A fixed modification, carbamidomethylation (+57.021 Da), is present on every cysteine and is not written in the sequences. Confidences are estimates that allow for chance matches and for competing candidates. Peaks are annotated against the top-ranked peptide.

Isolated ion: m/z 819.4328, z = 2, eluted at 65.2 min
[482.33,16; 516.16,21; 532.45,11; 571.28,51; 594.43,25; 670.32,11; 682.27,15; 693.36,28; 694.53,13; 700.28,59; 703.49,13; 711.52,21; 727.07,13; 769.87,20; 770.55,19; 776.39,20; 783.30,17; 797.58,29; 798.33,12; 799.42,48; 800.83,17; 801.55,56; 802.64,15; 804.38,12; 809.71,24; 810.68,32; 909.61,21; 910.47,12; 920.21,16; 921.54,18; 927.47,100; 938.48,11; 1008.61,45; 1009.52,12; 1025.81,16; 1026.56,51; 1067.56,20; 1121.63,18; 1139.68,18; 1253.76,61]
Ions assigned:
y4 571.28
y5 +E 700.28
y6 +V 799.42
y7 +Q 927.47
y8 +V 1026.56
y9 +L 1139.68
y10 +N 1253.76
b7 711.52
b9 +QV 938.48
b10 +E 1067.56
y9-H2O 1121.63
b5-NH3 482.33
b6-H2O 594.43
b9-NH3 921.54
precursor-H2O^2 810.68
Peptide call: TLGINLVQVETECR[+6.0201]
Conf.: 99%
Calculated mass: 1636.8550 Da
Matched intensity: 53%
Bonds covered: 7 of 13
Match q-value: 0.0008
Source protein: Coiled-coil domain-containing protein 22 (Ccdc22, Q9JIG7)
Species: Mus musculus

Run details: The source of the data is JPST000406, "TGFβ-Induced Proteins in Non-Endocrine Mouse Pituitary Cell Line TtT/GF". Sample species: Mus musculus. Cleaved with trypsin. Measured on LTQ Orbitrap. Fragment masses are of low resolution, good to about 0.5 m/z.